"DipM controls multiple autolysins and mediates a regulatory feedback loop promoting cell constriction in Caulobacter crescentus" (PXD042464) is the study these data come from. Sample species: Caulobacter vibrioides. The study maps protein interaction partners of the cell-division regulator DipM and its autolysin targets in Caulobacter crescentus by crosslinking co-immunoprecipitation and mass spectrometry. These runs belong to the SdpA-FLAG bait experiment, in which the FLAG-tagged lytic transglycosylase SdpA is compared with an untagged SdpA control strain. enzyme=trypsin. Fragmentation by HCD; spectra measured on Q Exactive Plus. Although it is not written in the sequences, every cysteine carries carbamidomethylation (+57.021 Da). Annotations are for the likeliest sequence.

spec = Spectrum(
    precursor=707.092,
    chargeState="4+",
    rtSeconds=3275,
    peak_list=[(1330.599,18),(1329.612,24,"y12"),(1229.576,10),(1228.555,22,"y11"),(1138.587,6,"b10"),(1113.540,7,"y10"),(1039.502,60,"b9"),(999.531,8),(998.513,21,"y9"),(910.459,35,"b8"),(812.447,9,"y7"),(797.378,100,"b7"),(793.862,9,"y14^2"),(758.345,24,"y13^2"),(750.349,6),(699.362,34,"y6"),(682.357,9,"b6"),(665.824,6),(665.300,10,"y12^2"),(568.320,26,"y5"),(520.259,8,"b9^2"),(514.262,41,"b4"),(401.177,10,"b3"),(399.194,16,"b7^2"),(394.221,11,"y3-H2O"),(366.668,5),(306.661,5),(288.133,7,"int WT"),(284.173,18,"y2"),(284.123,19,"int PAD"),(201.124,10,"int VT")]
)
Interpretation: REDLPADLEVTAWTDDGEIMGVQHK - confident
Mods: none; Elemental formula: C121H189N33O43S; Monoisotopic mass: 2824.3338 Da; Explained intensity: 90%; Bond coverage: 17 of 24; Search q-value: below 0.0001; Protein match: Anthranilate synthase component II/para-aminobenzoate synthase glutamine amidotransferase component II (CCNA_01974, A0A0H3C7W3); Protein positions: 134-158